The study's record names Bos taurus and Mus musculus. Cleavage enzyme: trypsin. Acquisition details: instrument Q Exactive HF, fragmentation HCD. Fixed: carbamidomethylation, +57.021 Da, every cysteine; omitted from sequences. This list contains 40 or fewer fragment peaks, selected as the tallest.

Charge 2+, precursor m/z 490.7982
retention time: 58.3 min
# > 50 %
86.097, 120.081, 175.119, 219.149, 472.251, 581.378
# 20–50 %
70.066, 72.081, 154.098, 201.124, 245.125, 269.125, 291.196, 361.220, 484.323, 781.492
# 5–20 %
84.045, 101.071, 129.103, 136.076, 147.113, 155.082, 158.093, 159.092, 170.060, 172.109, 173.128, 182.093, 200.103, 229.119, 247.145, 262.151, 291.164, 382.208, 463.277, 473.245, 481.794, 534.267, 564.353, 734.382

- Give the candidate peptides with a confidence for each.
  QASLPPVLR
Certainty: 99%

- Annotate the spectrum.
  70.066,immonium P
72.081,immonium V
84.045,immonium Q-NH3
86.097,immonium L/I
101.071,a1
158.093,y1-NH3
172.109,a2
173.128,int. SL-CO
175.119,y1
182.093,b2-H2O
200.103,b2
201.124,int. SL
269.125,b3-H2O
291.196,y5++
382.208,b4-H2O
481.794,precursor-H2O++
484.323,y4
564.353,y5-NH3
581.378,y5
781.492,y7